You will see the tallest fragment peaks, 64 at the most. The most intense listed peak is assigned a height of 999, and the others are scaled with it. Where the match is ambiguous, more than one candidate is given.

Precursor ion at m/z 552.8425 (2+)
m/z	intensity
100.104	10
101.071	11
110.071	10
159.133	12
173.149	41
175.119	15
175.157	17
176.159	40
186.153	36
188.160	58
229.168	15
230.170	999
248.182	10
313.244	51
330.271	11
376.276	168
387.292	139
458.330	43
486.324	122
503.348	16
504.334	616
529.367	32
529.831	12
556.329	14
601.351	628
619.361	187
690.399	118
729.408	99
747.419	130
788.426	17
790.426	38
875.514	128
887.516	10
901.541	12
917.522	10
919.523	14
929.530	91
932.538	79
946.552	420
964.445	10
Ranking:
1. GK[TMT6plex]ADAGK[TMT6plex]: 0.85
Bonds covered: 4 of 6; Measured neutral mass: 1103.670 Da
Fragment matches:
- y1, 376.276
- y3, 504.334
- y4, 619.361
- y5, 690.399
- b3, 486.324
- b4, 601.351
- b6, 729.408
- a2, 387.292
- a3, 458.330
- intact tag, 230.170

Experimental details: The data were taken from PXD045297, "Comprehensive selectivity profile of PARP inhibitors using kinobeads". Sample source (organism): Homo sapiens. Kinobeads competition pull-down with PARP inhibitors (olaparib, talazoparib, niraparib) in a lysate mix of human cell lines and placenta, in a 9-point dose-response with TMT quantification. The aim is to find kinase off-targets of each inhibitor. The sample: material: lysate mix of HEK293, K-562, HepG2 cells and placenta; method: kinobeads pull-down, TMT labelled. The digestion used trypsin.